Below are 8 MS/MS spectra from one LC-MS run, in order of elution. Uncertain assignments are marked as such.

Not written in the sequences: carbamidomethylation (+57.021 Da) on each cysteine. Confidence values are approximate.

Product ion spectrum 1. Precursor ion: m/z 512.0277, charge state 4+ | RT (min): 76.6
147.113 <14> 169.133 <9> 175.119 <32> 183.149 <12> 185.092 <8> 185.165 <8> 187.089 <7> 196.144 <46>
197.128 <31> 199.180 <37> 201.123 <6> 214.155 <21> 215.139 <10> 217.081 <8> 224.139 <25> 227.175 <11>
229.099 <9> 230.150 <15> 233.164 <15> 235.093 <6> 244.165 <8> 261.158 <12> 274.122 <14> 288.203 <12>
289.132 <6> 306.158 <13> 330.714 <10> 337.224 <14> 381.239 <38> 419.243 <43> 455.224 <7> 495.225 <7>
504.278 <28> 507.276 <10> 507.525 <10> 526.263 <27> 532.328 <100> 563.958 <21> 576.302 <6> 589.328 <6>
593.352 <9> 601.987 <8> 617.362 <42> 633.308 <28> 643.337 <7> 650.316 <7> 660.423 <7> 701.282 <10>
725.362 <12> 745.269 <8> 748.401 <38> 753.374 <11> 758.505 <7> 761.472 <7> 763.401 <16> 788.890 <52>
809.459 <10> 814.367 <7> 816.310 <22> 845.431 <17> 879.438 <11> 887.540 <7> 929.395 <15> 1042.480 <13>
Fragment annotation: 175.119 y1 | 306.158 y2 | 419.243 y3 | 532.328 y4 | 660.423 y5 | 330.714 y5^2 | 761.472 y6 | 381.239 y6^2 | 753.374 y13^2 | 788.890 y14^2 | 526.263 y14^3 | 845.431 y15^2 | 563.958 y15^3 | 289.132 y2-17 | 224.139 b2-18 | 337.224 b3-18 | 633.308 b12-18^2 | 214.155 a2 | 507.276 precursor-18^4 | 507.525 precursor-17^4 | 199.180 int II-28 | 217.081 int DT | 227.175 int II | 230.150 int TK
Assignment: QIIIAGDRDADDTKLLMR at M+1 (very high, 99%)

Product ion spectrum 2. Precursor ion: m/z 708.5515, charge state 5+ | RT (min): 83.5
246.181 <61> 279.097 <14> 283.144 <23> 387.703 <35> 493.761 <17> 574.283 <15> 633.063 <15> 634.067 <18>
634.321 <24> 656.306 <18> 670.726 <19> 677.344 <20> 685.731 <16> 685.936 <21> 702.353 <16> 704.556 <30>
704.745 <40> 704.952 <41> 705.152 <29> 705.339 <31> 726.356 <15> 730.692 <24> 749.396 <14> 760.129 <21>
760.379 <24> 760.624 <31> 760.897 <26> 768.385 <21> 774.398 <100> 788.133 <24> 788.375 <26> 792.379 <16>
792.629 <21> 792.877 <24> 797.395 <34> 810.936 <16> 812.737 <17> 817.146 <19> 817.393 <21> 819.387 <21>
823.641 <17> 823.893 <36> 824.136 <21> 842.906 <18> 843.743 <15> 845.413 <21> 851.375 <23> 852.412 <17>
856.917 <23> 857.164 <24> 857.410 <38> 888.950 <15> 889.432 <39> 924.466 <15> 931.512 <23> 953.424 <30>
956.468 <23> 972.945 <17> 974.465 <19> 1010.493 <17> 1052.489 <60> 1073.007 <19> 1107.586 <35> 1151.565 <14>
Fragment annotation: 246.181 y2 | 730.692 y18^3 | 768.385 y19^3 | 797.395 y20^3 | 924.466 y23^3 | 1010.493 b9 | 574.283 b10^2 | 1151.565 b20^2 | 704.556 precursor-18^5 | 704.745 precursor-17^5 | 704.952 precursor-17^5 M+1 | 705.152 precursor-17^5 M+2
Assignment: LGTVEHEMLHSLGFIHEQSRPDRDDYVEVK at M+2 (low, 50%) or none of these (low, 50%)

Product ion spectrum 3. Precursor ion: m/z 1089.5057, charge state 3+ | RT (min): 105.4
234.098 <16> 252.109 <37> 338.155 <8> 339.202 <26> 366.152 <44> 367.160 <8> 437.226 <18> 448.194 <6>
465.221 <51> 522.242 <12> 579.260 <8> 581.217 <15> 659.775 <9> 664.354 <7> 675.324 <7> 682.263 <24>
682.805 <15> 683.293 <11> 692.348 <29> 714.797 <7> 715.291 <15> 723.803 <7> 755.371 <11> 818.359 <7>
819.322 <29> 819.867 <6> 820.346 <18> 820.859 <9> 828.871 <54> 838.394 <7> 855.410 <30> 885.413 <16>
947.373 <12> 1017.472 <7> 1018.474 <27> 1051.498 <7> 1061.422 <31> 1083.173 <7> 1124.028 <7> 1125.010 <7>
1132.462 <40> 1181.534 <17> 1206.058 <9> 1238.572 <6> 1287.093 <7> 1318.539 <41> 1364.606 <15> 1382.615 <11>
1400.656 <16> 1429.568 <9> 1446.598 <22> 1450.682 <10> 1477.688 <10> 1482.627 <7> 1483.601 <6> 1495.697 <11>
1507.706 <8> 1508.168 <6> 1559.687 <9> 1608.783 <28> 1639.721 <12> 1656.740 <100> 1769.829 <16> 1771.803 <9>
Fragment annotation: 581.217 y4 | 682.263 y5 | 819.322 y6 | 947.373 y7 | 1061.422 y8 | 1132.462 y9 | 1318.539 y10 | 659.775 y10^2 | 1446.598 y11 | 723.803 y11^2 | 1559.687 y12 | 1656.740 y13 | 828.871 y13^2 | 1769.829 y14 | 885.413 y14^2 | 1124.028 y19^2 | 1287.093 y21^2 | 1400.656 y24^2 | 252.109 b3 | 366.152 b4 | 465.221 b5 | 522.242 b6 | 579.260 b7 | 692.348 b8 | 855.410 b9 | 1018.474 b10 | 1181.534 b11 | 1238.572 b12 | 1382.615 b14 | 1495.697 b15 | 1608.783 b16 | 1429.568 y11-17 | 714.797 y11-18^2 | 715.291 y11-17^2 | 1639.721 y13-17 | 819.867 y13-18^2 | 234.098 b3-18 | 448.194 b5-17 | 675.324 b8-17 | 838.394 b9-17 | 1364.606 b14-18 | 682.805 b14-18^2 | 683.293 b14-17^2 | 1477.688 b15-18 | 338.155 a4 | 437.226 a5 | 664.354 a8 | 1083.173 precursor-17^3 | 339.202 int PIQ
Assignment: GGHNVGGLYYYGGSILPIQWANQHTCMDR at M+2 (very high, 99%)

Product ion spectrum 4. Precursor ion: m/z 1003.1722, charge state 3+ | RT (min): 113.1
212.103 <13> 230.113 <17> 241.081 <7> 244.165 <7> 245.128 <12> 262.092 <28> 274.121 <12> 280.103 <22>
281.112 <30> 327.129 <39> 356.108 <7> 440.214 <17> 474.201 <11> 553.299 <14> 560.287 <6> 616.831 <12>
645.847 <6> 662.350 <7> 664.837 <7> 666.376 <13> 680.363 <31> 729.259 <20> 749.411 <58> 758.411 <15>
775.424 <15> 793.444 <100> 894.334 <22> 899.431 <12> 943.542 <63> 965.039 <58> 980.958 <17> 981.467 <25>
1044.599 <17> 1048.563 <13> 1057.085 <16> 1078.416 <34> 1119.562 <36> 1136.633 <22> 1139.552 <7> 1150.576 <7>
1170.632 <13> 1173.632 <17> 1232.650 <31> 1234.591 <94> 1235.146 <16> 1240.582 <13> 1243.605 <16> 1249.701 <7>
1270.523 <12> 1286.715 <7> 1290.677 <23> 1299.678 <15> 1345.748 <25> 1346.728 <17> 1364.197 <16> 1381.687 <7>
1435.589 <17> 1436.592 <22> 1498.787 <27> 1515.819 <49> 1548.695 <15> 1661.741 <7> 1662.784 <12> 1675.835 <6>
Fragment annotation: 281.112 y2 | 894.334 y7 | 1078.416 y9 | 1435.589 y12 | 1548.695 y13 | 1661.741 y14 | 680.363 b6 | 793.444 b7 | 1119.562 b10 | 560.287 b10^2 | 1232.650 b11 | 616.831 b11^2 | 1345.748 b12 | 965.039 b17^2 | 1057.085 b19^2 | 662.350 b6-18 | 775.424 b7-18 | 1048.563 b19-17^2 | 1290.677 b23-17^2 | 327.129 int PND | 440.214 int IPND | 553.299 int PNDII | 666.376 int PNDIII | 729.259 int PEEEED | 1436.592 y12 M+1
Assignment: KYSTSIIPNDIIILNSRPSPEEEEDF at M+1 (high, 90%)

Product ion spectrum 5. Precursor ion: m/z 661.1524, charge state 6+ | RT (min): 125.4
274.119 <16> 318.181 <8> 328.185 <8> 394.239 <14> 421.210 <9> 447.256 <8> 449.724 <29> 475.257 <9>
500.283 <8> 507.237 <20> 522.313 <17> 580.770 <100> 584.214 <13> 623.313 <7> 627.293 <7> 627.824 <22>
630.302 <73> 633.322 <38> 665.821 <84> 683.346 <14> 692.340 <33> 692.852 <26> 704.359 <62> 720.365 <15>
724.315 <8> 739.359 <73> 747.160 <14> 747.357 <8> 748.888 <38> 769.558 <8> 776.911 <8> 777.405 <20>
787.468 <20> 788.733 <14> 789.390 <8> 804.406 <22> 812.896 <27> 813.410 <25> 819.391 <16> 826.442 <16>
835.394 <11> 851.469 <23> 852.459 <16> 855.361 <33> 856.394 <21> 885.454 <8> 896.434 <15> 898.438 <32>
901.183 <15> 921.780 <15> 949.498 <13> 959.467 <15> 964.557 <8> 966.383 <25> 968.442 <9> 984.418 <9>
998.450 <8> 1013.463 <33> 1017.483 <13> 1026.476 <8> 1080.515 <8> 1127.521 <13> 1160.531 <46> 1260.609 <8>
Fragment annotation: 447.256 y4 | 633.322 y6 | 704.359 y7 | 421.210 y8^2 | 898.438 y9 | 449.724 y9^2 | 1013.463 y10 | 507.237 y10^2 | 1160.531 y11 | 580.770 y11^2 | 630.302 y12^2 | 665.821 y13^2 | 739.359 y14^2 | 812.896 y15^2 | 856.394 y16^2 | 921.780 y25^3 | 959.467 y26^3 | 984.418 b9 | 627.293 b12^2 | 998.450 y18-17^2 | 966.383 b9-18 | 274.119 int WS | 318.181 int FAV
Assignment: VEMEDAHTAVIGLSDHLKDWSFFAVFDGHAGENVSK at M+3 (high, 90%)

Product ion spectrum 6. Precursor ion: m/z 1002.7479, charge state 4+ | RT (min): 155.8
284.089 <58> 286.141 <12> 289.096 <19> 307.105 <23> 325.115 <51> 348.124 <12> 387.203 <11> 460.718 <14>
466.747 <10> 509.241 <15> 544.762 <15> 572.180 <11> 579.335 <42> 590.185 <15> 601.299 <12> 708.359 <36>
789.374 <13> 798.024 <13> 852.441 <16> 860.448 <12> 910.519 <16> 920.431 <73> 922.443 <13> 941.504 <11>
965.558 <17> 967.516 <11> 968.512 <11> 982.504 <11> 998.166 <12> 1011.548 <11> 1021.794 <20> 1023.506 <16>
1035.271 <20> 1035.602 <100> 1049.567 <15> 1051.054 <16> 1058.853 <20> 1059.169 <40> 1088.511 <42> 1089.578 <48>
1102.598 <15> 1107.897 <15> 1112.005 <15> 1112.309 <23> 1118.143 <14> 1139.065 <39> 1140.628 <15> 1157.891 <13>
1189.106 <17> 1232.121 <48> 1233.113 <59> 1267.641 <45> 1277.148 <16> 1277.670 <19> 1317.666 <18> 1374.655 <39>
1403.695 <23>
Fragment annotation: 708.359 y6 | 1023.506 y9 | 1139.065 y20^2 | 1232.121 y22^2 | 1267.641 y23^2 | 1374.655 y25^2 | 387.203 b4 | 920.431 b8 | 1088.511 b10 | 789.374 b7-17 | 286.141 int LGD
Assignment: MVGVYQQNPALGDVASVEQQLAENAKELDTVGDELFK at M+2 (high, 90%)

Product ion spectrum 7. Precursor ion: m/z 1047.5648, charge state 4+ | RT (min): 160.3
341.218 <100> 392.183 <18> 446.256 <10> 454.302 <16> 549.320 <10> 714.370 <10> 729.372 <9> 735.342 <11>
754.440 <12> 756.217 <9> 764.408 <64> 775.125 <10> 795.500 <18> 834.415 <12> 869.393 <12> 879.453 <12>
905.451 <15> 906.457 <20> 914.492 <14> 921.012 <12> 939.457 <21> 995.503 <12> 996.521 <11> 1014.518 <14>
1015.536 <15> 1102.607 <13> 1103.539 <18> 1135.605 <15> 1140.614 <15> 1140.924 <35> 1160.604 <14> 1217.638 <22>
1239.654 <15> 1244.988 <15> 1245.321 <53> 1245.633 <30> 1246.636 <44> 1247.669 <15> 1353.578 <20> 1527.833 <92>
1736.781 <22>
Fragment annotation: 834.415 y6 | 905.451 y7 | 1246.636 y10 | 1527.833 y13 | 764.408 y13^2 | 921.012 y16^2 | 1217.638 y21^2 | 1015.536 y27^3 | 1244.988 y33^3 | 341.218 b3 | 454.302 b4 | 1140.614 y20-17^2 | 906.457 y7 M+1 | 1245.321 y33^3 M+1
Assignment: LNIISNLDCVNQVIGVHQLSQSLLPAIVELAEDTKWR at M+1 (moderate, 80%) or none of these (very low, 20%)

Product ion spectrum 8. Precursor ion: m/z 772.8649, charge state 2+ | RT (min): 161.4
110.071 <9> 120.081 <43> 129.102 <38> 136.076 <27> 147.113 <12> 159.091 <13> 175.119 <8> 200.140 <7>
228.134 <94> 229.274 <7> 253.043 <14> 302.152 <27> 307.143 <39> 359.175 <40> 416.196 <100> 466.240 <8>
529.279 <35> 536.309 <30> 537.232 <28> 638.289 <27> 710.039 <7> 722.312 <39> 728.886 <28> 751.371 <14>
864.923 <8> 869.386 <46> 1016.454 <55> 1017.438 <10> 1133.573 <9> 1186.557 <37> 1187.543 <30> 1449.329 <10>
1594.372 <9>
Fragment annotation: 147.113 y1 | 307.143 y2 | 537.232 y4 | 722.312 y6 | 869.386 y7 | 1016.454 y8 | 1186.557 y10 | 228.134 b2 | 359.175 b3 | 416.196 b4 | 529.279 b5 | 129.102 y1-18 | 200.140 a2 | 302.152 int LMG | 120.081 imm. F
Assignment: [Carbamyl]-ALMGLFFGQTECK (high, 90%)

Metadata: The analysed material came from Nematostella vectensis. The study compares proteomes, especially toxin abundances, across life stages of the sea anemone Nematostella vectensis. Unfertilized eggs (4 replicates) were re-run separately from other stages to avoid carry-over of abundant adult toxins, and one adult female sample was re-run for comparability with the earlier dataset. enzyme=trypsin. Acquired on Q Exactive with HCD.